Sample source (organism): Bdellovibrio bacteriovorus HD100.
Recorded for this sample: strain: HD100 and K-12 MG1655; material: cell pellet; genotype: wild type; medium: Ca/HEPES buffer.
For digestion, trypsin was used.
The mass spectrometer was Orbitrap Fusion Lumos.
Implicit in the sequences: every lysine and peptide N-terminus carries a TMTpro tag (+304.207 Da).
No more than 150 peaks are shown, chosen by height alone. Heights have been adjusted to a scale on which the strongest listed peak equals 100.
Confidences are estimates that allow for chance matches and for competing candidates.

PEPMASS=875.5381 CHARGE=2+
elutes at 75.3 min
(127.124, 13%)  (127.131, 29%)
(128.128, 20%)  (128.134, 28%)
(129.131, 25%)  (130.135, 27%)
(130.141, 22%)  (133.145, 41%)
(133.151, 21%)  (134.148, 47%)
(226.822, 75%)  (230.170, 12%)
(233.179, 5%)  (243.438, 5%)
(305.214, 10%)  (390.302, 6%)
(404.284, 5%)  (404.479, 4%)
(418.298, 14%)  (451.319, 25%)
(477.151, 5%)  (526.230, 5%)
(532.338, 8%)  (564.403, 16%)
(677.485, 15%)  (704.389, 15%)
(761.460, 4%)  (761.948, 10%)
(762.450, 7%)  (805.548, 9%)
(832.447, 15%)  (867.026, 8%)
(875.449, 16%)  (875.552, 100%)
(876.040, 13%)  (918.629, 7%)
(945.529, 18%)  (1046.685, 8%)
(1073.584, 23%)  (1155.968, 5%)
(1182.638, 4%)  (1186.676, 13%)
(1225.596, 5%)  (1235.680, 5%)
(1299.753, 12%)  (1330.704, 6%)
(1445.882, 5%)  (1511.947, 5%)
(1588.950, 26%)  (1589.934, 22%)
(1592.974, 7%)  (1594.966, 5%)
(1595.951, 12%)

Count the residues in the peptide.
Residues: 10.

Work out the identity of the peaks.
451.319: y1
564.403: y2
677.485: y3
805.548: y4
918.629: y5
1046.685: y6
418.298: b1
532.338: b2
704.389: b4
832.447: b5
945.529: b6
1073.584: b7
1186.676: b8
1299.753: b9
390.302: a1
867.026: prec-NH3++
305.214: whole tag
127.124: tag reporter
127.131: tag reporter
128.128: tag reporter
128.134: tag reporter
129.131: tag reporter
130.135: tag reporter
130.141: tag reporter
133.145: tag reporter
133.151: tag reporter
134.148: tag reporter

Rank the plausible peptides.
* LNGDQLQILK (very high, 99%)

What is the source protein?
Uncharacterized protein (Bd1160, Q6MNS7), residues 546 to 555.

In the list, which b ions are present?
b1, b2, b4, b5, b6, b7, b8 and b9.

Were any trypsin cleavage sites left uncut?
It has none.